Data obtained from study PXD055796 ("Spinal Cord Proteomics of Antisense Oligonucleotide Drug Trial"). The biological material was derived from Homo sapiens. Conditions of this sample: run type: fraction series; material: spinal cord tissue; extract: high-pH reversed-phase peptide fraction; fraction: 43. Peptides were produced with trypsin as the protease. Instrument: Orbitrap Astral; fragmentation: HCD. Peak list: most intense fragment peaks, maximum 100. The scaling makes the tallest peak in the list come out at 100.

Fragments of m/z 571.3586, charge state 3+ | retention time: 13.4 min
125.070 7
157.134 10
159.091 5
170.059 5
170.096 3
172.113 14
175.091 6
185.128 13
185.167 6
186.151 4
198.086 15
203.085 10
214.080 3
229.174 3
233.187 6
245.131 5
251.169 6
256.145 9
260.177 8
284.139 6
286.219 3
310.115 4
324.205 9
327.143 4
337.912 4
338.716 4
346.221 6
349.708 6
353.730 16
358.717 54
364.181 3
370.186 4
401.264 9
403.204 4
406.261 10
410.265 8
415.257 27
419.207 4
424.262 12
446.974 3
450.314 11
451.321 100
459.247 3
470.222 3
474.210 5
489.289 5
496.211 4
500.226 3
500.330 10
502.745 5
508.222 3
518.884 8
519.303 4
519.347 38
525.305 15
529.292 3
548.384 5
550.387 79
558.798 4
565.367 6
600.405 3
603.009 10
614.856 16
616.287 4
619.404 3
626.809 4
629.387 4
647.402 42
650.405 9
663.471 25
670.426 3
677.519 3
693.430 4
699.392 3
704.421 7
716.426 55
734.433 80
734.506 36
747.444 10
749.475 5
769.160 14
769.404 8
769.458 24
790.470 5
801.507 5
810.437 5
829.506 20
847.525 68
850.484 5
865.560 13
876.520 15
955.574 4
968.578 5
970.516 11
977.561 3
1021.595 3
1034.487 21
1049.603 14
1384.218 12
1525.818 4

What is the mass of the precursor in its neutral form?
1711.054 Da, which is the difference m/z − 1.00728 multiplied by 3.

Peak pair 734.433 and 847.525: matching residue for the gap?
Subtraction gives 113.092, which matches the residue mass of leucine or isoleucine (L/I) (113.084).

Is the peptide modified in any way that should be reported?
Yes. Mods: a TMTpro tag on the N-terminus and a TMTpro tag on K10.

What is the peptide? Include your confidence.
[TMTpro]-TIQSIMAIVK[TMTpro]
Probability correct: 99%

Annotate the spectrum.
157.134 = int. AI-CO, 175.091 = int. MA-CO, 185.128 = int. AI, 203.085 = int. MA, 245.131 = int. IM, 406.261 = b(1), 451.321 = y(1), 519.347 = b(2), 550.387 = y(2), 619.404 = a(3), 629.387 = b(3)-H2O, 647.402 = b(3), 663.471 = y(3), 716.426 = b(4)-H2O, 734.433 = b(4), 734.506 = y(4), 829.506 = b(5)-H2O, 847.525 = b(5), 865.560 = y(5), 1021.595 = a(7), 1049.603 = b(7)